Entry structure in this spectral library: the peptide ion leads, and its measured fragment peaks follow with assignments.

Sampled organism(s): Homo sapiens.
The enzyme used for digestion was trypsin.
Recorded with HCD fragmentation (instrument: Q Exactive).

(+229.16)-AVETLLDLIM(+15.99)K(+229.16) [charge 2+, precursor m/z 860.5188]
pic 120.081 / 5.85
pic 175.119 / 17.15
pic 176.160 / 5.66
pic 188.160 / 8.12
pic 230.170 / 66.50 = intact tag
pic 273.212 / 19.37 = a1
pic 301.208 / 34.20 = b1
pic 301.244 / 5.81
pic 344.214 / 9.45
pic 345.225 / 7.14
pic 367.208 / 5.19
pic 372.281 / 12.22 = a2
pic 376.276 / 23.35 = y1
pic 400.276 / 22.27 = b2
pic 402.726 / 5.97
pic 437.237 / 7.32
pic 445.261 / 7.15
pic 458.282 / 10.24
pic 459.313 / 32.45 = y2-64
pic 474.268 / 7.17
pic 501.325 / 5.52 = a3
pic 523.311 / 6.05 = y2
pic 529.319 / 29.49 = b3
pic 572.398 / 12.51 = y3-64
pic 574.301 / 21.75
pic 605.350 / 10.65
pic 630.367 / 26.22 = b4
pic 631.333 / 5.67
pic 685.482 / 26.46 = y4-64
pic 715.456 / 6.84 = a5
pic 725.441 / 5.84 = b5-18
pic 733.409 / 13.60
pic 743.451 / 30.59 = b5
pic 749.481 / 5.30 = y4
pic 762.380 / 6.16
pic 777.401 / 6.46
pic 800.507 / 13.87 = y5-64
pic 804.446 / 10.99
pic 828.024 / 5.42
pic 828.522 / 100.00 = precursor-64^2+
pic 829.480 / 5.62
pic 856.535 / 16.78 = b6
pic 891.418 / 16.02
pic 906.442 / 6.89
pic 913.593 / 11.36 = y6-64
pic 971.562 / 60.99 = b7
pic 1004.508 / 11.04
pic 1019.528 / 9.47
pic 1026.678 / 5.97 = y7-64
pic 1084.646 / 26.78 = b8
pic 1089.563 / 6.22
pic 1127.725 / 8.42 = y8-64
pic 1169.735 / 6.02 = a9
pic 1197.731 / 12.01 = b9
pic 1256.768 / 7.87 = y9-64
pic 1275.642 / 6.27
pic 1320.680 / 6.30
pic 1355.837 / 6.36 = y10-64
pic 1376.687 / 6.81
pic 1497.910 / 11.98
pic 1498.911 / 19.75
pic 1561.756 / 5.98
pic 1562.755 / 12.27
pic 1565.775 / 5.87
ID confidence: almost certain, 99%

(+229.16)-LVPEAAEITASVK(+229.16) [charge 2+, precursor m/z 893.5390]
pic 120.081 / 6.19
pic 136.076 / 5.96
pic 175.119 / 11.27
pic 176.160 / 4.29
pic 181.097 / 4.35
pic 186.153 / 5.26
pic 188.160 / 4.17
pic 199.108 / 5.25 = internal-PE-28
pic 227.103 / 10.47 = internal-PE
pic 230.170 / 88.67 = intact tag
pic 248.181 / 13.88
pic 294.182 / 4.72
pic 298.140 / 6.22 = internal-PEA
pic 303.178 / 4.73
pic 315.260 / 36.06 = a1
pic 342.271 / 4.05
pic 343.255 / 100.00 = b1
pic 354.716 / 4.32
pic 365.239 / 10.39
pic 369.177 / 4.85 = internal-PEAA
pic 376.276 / 26.27 = y1
pic 400.276 / 9.88
pic 414.328 / 15.99 = a2
pic 417.302 / 6.90
pic 425.276 / 5.30
pic 442.323 / 59.81 = b2
pic 461.247 / 12.84
pic 475.345 / 9.84 = y2
pic 498.219 / 9.27 = internal-PEAAE
pic 500.341 / 13.78
pic 528.335 / 27.12
pic 562.377 / 15.03 = y3
pic 588.310 / 5.29
pic 607.328 / 4.26
pic 633.415 / 10.60 = y4
pic 668.419 / 8.56 = b4
pic 720.412 / 4.21
pic 726.438 / 8.35
pic 729.462 / 10.06
pic 734.462 / 16.93 = y5
pic 739.457 / 6.36 = b5
pic 810.495 / 5.10 = b6
pic 814.404 / 5.62
pic 836.508 / 11.15
pic 839.523 / 8.03
pic 847.548 / 6.00 = y6
pic 871.434 / 6.26
pic 871.827 / 5.60
pic 872.160 / 9.10
pic 930.584 / 5.38
pic 939.533 / 12.47 = b7
pic 942.465 / 27.34
pic 952.602 / 5.73
pic 976.592 / 4.96 = y7
pic 1044.077 / 5.37
pic 1047.618 / 5.94 = y8
pic 1052.621 / 4.21 = b8
pic 1057.492 / 8.35
pic 1118.661 / 5.01 = y9
pic 1156.561 / 4.66
pic 1344.758 / 36.25 = y11
pic 1443.829 / 4.06 = y12
pic 1548.790 / 4.35
pic 1631.952 / 5.49
ID confidence: almost certain, 99%

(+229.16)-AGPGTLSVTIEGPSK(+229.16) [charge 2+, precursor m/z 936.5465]
pic 136.076 / 3.35
pic 138.055 / 16.53
pic 168.066 / 2.66
pic 173.150 / 2.85
pic 175.156 / 3.52
pic 188.159 / 10.51
pic 229.166 / 4.63
pic 230.170 / 91.89 = intact tag
pic 238.118 / 3.66
pic 248.180 / 8.92
pic 254.161 / 3.27
pic 273.212 / 23.54 = a1
pic 301.207 / 37.39 = b1
pic 330.233 / 4.25 = a2
pic 358.228 / 35.28 = b2
pic 376.275 / 31.95 = y1
pic 408.225 / 3.06
pic 438.234 / 2.61
pic 455.282 / 3.02 = b3
pic 463.307 / 3.56 = y2
pic 484.307 / 2.73 = a4
pic 512.303 / 9.85 = b4
pic 560.361 / 36.47 = y3
pic 569.323 / 3.95
pic 585.356 / 15.94 = a5
pic 595.343 / 3.41 = b5-18
pic 613.351 / 23.84 = b5
pic 616.379 / 3.31
pic 617.381 / 100.00 = y4
pic 698.439 / 9.75 = a6
pic 726.435 / 25.89 = b6
pic 728.414 / 11.70 = y5-18
pic 746.425 / 44.76 = y5
pic 785.469 / 8.15 = a7
pic 803.425 / 3.56
pic 813.465 / 38.49 = b7
pic 859.504 / 16.37 = y6
pic 884.542 / 10.60 = a8
pic 894.526 / 11.51 = b8-18
pic 912.533 / 28.32 = b8
pic 914.531 / 9.14
pic 927.537 / 19.04 = precursor-18^2+
pic 960.556 / 36.32 = y7
pic 969.560 / 4.28
pic 995.568 / 4.12 = b9-18
pic 1013.580 / 24.98 = b9
pic 1059.624 / 11.63 = y8
pic 1098.668 / 3.41 = a10
pic 1108.662 / 7.76 = b10-18
pic 1126.667 / 16.06 = b10
pic 1146.659 / 24.60 = y9
pic 1255.706 / 29.20 = b11
pic 1259.737 / 8.84 = y10
pic 1312.727 / 12.35 = b12
pic 1360.786 / 3.27 = y11
pic 1496.817 / 3.29 = b14
pic 1514.843 / 14.61
pic 1571.887 / 14.65 = y14
pic 1642.921 / 8.35
pic 1697.944 / 8.84
pic 1713.955 / 15.54
pic 1714.957 / 31.71
pic 1717.991 / 4.14
pic 1826.327 / 2.73
ID confidence: almost certain, 99%